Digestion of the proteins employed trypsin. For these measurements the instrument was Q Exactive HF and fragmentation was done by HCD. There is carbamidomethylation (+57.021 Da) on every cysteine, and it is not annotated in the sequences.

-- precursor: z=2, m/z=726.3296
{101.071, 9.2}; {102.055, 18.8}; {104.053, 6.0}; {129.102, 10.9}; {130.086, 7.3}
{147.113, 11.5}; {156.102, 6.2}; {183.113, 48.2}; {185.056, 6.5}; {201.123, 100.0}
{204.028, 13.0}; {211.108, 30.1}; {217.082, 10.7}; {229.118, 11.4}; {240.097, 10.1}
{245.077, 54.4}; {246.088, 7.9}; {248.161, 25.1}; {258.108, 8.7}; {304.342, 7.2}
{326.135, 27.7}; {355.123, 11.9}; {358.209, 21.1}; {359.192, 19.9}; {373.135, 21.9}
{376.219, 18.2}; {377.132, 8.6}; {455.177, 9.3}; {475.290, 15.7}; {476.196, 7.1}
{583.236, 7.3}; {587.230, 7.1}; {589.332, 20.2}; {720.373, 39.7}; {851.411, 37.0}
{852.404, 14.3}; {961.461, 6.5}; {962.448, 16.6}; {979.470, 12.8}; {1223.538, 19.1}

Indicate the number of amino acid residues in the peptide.
A total of 12 residues.

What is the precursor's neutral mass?
By the relation M = (m/z − 1.00728) × 2, M is 1450.645 Da.

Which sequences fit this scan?
1) EVDEQMMNVQTK - 99%

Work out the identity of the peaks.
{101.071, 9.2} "immonium Q"; {102.055, 18.8} "a1"; {104.053, 6.0} "immonium M"; {129.102, 10.9} "y1-H2O"; {130.086, 7.3} "y1-NH3"
{147.113, 11.5} "y1"; {156.102, 6.2} "none"; {183.113, 48.2} "none"; {185.056, 6.5} "none"; {201.123, 100.0} "a2"
{204.028, 13.0} "none"; {211.108, 30.1} "b2-H2O"; {217.082, 10.7} "int. DE-CO"; {229.118, 11.4} "b2"; {240.097, 10.1} "int. EQ-H2O"
{245.077, 54.4} "int. DE"; {246.088, 7.9} "none"; {248.161, 25.1} "y2"; {258.108, 8.7} "int. EQ"; {304.342, 7.2} "none"
{326.135, 27.7} "b3-H2O"; {355.123, 11.9} "int. DEQ-H2O"; {358.209, 21.1} "y3-H2O"; {359.192, 19.9} "y3-NH3"; {373.135, 21.9} "int. DEQ"
{376.219, 18.2} "y3"; {377.132, 8.6} "int. MMN"; {455.177, 9.3} "b4-H2O"; {475.290, 15.7} "y4"; {476.196, 7.1} "int. MMNV"
{583.236, 7.3} "b5-H2O"; {587.230, 7.1} "none"; {589.332, 20.2} "y5"; {720.373, 39.7} "y6"; {851.411, 37.0} "y7"
{852.404, 14.3} "none"; {961.461, 6.5} "y8-H2O"; {962.448, 16.6} "y8-NH3"; {979.470, 12.8} "y8"; {1223.538, 19.1} "y10"

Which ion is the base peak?
m/z 201.123 is assigned as a2, that is, the first 2 residues (EV), charge 1+, minus CO.

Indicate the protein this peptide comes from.
Tubulin beta chain (A0A1S4GYS5), residues 326 to 337.

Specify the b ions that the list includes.
b2.

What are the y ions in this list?
y1, y2, y3, y4, y5, y6, y7, y8 and y10.